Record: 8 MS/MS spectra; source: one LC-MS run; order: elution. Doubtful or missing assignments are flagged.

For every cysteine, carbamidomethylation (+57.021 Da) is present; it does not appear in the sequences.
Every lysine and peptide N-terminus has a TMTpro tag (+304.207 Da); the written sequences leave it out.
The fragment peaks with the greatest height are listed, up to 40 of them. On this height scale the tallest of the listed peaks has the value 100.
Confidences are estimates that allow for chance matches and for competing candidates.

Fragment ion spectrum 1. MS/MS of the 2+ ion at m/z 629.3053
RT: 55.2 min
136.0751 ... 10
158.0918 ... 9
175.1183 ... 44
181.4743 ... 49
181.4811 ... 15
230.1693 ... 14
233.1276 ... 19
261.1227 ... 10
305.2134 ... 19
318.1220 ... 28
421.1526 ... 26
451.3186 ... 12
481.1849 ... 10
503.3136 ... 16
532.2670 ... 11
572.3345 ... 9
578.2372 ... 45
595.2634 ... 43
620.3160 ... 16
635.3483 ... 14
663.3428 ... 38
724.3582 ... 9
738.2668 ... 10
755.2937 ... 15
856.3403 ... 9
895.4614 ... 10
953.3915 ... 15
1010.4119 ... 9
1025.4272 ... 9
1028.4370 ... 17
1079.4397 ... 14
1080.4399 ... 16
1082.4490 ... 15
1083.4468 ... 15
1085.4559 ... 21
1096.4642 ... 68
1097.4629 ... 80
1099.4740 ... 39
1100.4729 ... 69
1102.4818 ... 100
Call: PTCPYCR
Certainty: firm
Theoretical neutral mass: 1256.5967 Da
Peak assignments:
136.0751: imm Y
158.0918: y1-NH3
175.1183: y1
305.2134: tag ion
318.1220: y2-NH3
421.1526: internal CPY
481.1849: y3-NH3
503.3136: b2
578.2372: y4-NH3
595.2634: y4
635.3483: a3
663.3428: b3
738.2668: y5-NH3
755.2937: y5
856.3403: y6

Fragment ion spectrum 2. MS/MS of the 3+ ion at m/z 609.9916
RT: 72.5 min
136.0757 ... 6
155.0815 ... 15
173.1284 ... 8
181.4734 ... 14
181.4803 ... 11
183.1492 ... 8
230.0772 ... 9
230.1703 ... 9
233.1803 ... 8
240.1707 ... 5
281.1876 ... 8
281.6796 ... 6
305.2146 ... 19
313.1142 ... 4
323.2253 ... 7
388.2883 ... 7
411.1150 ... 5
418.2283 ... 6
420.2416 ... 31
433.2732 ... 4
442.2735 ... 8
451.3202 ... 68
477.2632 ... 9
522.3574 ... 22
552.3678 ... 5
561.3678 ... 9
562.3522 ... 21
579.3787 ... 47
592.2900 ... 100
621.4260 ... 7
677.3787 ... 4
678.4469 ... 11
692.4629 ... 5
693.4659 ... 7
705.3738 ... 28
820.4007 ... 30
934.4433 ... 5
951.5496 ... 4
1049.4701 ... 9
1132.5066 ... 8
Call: N(deam)GDIDNDTVQK
Certainty: firm
Theoretical neutral mass: 1826.9507 Da
Source protein: ATP-dependent 6-phosphofructokinase, platelet type (Pfkp, Q9WUA3)
Organism: Mus musculus
Peak assignments:
230.0772: internal DN
281.6796: y2-NH3^2
305.2146: tag ion
420.2416: b1
451.3202: y1
477.2632: b2
561.3678: y2-H2O
562.3522: y2-NH3
579.3787: y2
592.2900: b3
677.3787: a4
678.4469: y3
705.3738: b4
820.4007: b5
934.4433: b6
1049.4701: b7
1132.5066: b8-H2O

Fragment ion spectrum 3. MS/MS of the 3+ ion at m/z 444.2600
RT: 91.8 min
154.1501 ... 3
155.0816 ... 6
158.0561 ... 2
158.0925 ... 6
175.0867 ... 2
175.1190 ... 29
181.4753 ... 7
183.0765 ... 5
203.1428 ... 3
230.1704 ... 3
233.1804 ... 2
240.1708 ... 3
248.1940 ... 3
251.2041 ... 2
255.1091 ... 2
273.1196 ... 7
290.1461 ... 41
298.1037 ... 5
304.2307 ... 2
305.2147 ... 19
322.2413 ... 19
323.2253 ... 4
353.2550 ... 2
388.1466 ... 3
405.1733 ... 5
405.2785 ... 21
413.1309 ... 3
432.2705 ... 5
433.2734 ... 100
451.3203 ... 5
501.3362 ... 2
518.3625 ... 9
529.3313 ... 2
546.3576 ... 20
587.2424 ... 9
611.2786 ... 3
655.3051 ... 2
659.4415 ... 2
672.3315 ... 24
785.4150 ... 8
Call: QLLLT(-h2o)ADDR
Certainty: good
Theoretical neutral mass: 1329.7577 Da
Peak assignments:
155.0816: internal T(-h2o)A
158.0925: y1-NH3
175.1190: y1
273.1196: y2-NH3
290.1461: y2
305.2147: tag ion
388.1466: y3-NH3
405.1733: y3
405.2785: a1
433.2734: b1
518.3625: a2
529.3313: b2-NH3
546.3576: b2
655.3051: y6-NH3
659.4415: b3
672.3315: y6
785.4150: y7

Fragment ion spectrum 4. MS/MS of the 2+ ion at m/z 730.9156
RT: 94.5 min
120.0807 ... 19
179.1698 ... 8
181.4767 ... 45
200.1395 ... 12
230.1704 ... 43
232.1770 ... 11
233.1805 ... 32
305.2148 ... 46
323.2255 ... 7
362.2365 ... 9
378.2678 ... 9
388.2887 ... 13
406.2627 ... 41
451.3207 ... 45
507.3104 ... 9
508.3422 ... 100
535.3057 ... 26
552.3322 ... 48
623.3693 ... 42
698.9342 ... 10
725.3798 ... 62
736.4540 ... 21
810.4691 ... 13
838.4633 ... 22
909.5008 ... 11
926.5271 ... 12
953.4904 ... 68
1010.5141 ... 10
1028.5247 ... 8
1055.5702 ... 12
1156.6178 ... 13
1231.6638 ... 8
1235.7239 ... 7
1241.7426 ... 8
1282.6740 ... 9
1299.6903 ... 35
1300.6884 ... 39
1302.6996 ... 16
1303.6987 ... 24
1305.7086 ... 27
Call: TEW(kyn)LDGK
Certainty: good
Theoretical neutral mass: 1459.8168 Da
Peak assignments:
305.2148: tag ion
378.2678: a1
406.2627: b1
451.3207: y1
507.3104: a2
508.3422: y2
535.3057: b2
623.3693: y3
725.3798: b3
736.4540: y4
810.4691: a4
838.4633: b4
909.5008: y5-NH3
926.5271: y5
953.4904: b5
1010.5141: b6
1055.5702: y6

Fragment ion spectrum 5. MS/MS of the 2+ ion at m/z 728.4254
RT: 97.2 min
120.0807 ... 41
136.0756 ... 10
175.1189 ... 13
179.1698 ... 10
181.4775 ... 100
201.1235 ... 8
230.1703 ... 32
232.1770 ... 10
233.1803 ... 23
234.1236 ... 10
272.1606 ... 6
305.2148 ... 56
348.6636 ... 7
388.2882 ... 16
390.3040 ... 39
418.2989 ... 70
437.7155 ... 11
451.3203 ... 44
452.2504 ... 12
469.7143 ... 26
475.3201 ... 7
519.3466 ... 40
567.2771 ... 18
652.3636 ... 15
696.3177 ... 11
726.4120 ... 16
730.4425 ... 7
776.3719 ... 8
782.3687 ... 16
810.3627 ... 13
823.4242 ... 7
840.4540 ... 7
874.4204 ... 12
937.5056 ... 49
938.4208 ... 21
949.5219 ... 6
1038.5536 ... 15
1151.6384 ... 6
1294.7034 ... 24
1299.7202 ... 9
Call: LTPNGW(diox)K
Certainty: good
Theoretical neutral mass: 1454.8379 Da
Source protein: 2,4-dienoyl-CoA reductase [(3E)-enoyl-CoA-producing], mitochondrial (Decr1, Q9CQ62)
Organism: Mus musculus
Peak assignments:
305.2148: tag ion
390.3040: a1
418.2989: b1
451.3203: y1
519.3466: b2
652.3636: y2-NH3
726.4120: y3
730.4425: b4
823.4242: y4-NH3
840.4540: y4
937.5056: y5
1038.5536: y6

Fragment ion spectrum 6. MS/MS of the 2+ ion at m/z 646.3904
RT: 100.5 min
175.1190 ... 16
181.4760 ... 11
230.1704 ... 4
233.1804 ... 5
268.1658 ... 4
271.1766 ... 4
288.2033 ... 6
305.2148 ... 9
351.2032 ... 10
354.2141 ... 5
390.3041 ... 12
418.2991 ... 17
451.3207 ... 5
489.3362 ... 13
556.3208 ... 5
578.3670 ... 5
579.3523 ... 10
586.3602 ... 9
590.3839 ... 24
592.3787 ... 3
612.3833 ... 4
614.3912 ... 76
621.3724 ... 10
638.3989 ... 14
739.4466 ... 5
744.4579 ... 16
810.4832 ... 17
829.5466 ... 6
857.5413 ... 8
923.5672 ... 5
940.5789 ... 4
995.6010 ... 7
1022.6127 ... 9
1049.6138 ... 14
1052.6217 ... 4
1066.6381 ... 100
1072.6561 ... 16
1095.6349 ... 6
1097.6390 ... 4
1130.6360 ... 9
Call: LATPGLM(ox)IR
Certainty: firm
Theoretical neutral mass: 1290.7654 Da
Peak assignments:
175.1190: y1
268.1658: internal PGL
271.1766: y2-NH3
288.2033: y2
305.2148: tag ion
390.3041: a1
418.2991: b1
489.3362: b2
590.3839: b3
614.3912: parent-CH4SO^2
638.3989: y6-CH4SO
739.4466: y7-CH4SO
744.4579: b5
810.4832: y8-CH4SO
829.5466: a6
857.5413: b6
940.5789: b7-CH4SO

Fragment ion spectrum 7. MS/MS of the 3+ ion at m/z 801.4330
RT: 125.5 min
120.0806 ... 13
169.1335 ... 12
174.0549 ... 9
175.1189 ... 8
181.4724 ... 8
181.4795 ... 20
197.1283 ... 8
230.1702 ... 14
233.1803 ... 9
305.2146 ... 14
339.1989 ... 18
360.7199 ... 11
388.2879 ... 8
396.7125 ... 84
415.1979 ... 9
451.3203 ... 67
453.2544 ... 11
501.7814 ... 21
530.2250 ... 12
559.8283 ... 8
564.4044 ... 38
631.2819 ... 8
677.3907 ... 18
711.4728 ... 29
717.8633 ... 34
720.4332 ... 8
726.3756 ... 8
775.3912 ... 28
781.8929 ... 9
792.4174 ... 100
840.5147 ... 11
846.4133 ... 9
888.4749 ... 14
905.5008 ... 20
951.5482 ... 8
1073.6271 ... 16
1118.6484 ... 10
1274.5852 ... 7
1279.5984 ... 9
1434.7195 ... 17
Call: RTDDIPVW(diox)DQEFLK
Certainty: good
Theoretical neutral mass: 2401.2775 Da
Peak assignments:
120.0806: imm F
169.1335: internal PV-CO
197.1283: internal PV
305.2146: tag ion
339.1989: b3^2
396.7125: b4^2
415.1979: internal PVW(diox)
451.3203: y1
453.2544: b5^2
501.7814: b6^2
530.2250: internal PVW(diox)D
564.4044: y2
677.3907: b3
711.4728: y3
717.8633: b9^2
775.3912: b4-NH3
781.8929: b10^2
792.4174: b4
840.5147: y4
846.4133: b11^2
888.4749: b5-NH3
905.5008: b5
951.5482: y5-NH3
1434.7195: b9

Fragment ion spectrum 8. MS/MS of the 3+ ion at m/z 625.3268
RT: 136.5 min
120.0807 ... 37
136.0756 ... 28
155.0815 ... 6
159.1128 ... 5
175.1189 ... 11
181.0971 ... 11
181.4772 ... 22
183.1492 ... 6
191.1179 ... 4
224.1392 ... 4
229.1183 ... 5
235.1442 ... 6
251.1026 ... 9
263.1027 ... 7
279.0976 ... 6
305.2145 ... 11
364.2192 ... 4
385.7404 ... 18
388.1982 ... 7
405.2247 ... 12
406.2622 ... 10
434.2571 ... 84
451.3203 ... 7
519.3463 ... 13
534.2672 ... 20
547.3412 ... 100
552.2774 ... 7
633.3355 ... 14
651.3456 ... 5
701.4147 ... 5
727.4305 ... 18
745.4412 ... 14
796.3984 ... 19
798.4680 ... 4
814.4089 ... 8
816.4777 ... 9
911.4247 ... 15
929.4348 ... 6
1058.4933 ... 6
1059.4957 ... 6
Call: no reliable match

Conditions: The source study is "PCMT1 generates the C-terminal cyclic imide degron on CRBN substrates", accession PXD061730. Species listed for the study: Homo sapiens and Mus musculus. Sample details: run type: fraction series; material: hippocampus; tmt channels: wild type and Crbn knockout mice (4 each); fraction: 7. Proteolysis was carried out with trypsin. The peptide ions were fragmented by HCD; the mass spectrometer was Orbitrap Eclipse.